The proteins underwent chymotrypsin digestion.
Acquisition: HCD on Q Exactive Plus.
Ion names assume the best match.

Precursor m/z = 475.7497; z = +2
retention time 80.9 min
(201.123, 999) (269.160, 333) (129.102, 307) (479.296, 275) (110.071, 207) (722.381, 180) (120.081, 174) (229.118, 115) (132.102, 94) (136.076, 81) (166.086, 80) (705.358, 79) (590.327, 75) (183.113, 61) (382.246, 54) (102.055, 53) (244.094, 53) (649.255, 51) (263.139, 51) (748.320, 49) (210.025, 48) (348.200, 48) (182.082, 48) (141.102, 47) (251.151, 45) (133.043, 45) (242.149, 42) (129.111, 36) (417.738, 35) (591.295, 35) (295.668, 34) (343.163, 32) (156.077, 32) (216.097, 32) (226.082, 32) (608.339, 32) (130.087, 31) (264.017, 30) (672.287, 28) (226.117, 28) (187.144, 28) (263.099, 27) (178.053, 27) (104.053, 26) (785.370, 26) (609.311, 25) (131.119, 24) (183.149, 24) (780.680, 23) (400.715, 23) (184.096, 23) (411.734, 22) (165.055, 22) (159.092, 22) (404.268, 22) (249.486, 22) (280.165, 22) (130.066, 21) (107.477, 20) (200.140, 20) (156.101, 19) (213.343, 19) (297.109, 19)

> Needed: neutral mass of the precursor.
Taking the proton mass 1.00728 off the m/z and then multiplying by 2 gives 949.485 Da.

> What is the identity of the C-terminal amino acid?
Residue: leucine or isoleucine (L/I).

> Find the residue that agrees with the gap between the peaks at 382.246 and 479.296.
The difference is 97.050, which corresponds to proline (P), residue mass 97.053.

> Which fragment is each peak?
{"imm E": 102.055, "imm H": 110.071, "y1": 132.102, "a2": 201.123, "NE-CO internal": 216.097, "NE-H2O internal": 226.082, "b2": 229.118, "NE internal": 244.094, "y2-H2O": 251.151, "y2": 269.160, "y5-H2O++": 295.668, "b3": 343.163, "PLH internal": 348.200, "y3": 382.246, "y4": 479.296, "y5-H2O": 590.327, "y5": 608.339, "y6-NH3": 705.358, "y6": 722.381}

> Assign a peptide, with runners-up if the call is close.
1. DLNEPLHL [99%]